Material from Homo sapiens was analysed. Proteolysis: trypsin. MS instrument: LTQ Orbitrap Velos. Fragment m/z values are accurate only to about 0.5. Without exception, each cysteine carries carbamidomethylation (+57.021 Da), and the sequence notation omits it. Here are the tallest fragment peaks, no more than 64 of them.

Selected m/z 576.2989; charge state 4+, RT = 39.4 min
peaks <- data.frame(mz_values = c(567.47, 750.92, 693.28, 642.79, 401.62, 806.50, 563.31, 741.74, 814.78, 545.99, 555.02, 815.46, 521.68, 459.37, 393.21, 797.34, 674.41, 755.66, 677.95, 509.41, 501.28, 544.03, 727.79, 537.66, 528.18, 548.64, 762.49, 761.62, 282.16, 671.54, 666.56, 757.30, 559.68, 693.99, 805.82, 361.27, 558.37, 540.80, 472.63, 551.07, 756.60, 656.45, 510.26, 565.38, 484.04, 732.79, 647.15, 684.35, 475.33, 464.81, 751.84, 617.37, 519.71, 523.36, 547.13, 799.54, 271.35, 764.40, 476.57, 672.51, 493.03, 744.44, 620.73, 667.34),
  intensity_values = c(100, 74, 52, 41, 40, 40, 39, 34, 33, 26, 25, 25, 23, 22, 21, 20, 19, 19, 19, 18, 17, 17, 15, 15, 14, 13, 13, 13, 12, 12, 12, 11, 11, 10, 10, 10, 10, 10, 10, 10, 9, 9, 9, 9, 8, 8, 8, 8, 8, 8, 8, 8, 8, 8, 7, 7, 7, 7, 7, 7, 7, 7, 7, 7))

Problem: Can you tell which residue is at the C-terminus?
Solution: It is lysine (K).

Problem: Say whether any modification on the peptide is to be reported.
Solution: No modifications to list.

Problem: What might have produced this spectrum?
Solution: NRFGAQQDTIEVPEKDLVDK
Probability correct: 99%

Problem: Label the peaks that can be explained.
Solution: b2 (271.35), y3 (361.27), b7 2+ (401.62), b8 2+ (459.37), b4 (475.33), b5-H2O (528.18), y11 2+ (642.79), b6 (674.41), y12 2+ (693.28), y13 2+ (750.92), y14 2+ (814.78)